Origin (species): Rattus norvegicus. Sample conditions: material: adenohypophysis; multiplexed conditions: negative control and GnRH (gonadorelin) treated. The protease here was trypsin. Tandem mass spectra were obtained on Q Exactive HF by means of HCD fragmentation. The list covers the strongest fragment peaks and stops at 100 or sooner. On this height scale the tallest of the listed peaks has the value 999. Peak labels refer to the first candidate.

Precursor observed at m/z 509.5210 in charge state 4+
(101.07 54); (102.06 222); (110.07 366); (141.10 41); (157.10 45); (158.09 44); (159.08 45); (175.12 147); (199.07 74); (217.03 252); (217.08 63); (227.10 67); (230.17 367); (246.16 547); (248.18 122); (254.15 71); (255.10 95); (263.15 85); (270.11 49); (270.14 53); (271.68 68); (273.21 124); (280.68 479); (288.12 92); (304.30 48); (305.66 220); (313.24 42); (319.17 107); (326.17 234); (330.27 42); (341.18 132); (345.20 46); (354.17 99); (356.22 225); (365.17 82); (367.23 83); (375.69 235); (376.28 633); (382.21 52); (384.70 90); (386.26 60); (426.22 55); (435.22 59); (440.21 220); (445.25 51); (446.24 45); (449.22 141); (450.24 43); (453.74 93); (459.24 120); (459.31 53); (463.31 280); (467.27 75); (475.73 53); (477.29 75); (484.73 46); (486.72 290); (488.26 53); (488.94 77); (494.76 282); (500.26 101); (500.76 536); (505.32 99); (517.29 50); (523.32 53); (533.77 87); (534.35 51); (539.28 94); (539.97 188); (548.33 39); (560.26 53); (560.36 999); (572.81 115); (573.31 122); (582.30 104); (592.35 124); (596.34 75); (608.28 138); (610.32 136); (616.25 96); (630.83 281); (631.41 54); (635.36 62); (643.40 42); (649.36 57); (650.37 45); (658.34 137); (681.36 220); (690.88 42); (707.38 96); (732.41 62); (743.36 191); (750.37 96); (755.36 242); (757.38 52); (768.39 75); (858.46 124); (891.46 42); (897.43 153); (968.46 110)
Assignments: 376.28: y1, 505.32: y2, 592.35: y3, 707.38: y4, 446.24: y6^2, 367.23: b1, 263.15: b3^2, 596.34: b4, 459.24: b7^2, 572.81: b9^2, 382.21: b9^3, 254.15: b3-18^2, 450.24: b7-18^2, 101.07: Q immonium, 102.06: E immonium, 110.07: H immonium, 230.17: whole tag, 573.31: b9^2 iso1
Interpretation: (+229.16)-HASAPSHVQPSDSEK(+229.16) 99%
PTMs: a TMT 6/10/11-plex tag on the N-terminus and a TMT 6/10/11-plex tag on K15
Precursor error: +0.6 ppm
Explained intensity: 20%
Bonds covered: 9 of 14
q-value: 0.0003
Protein match: TBC1 domain family member 4 (Tbc1d4, D3ZGN0)
Neutral mass: 2034.055 Da
Probable second peptide in the scan: (+229.16)-HGDAASEAPSK(+229.16) (3+, m/z 509.94): 463.31: y2, 539.28: b3, 560.36: y3, 610.32: b4, 681.36: b5, 768.39: b6, 897.43: b7, 968.46: b8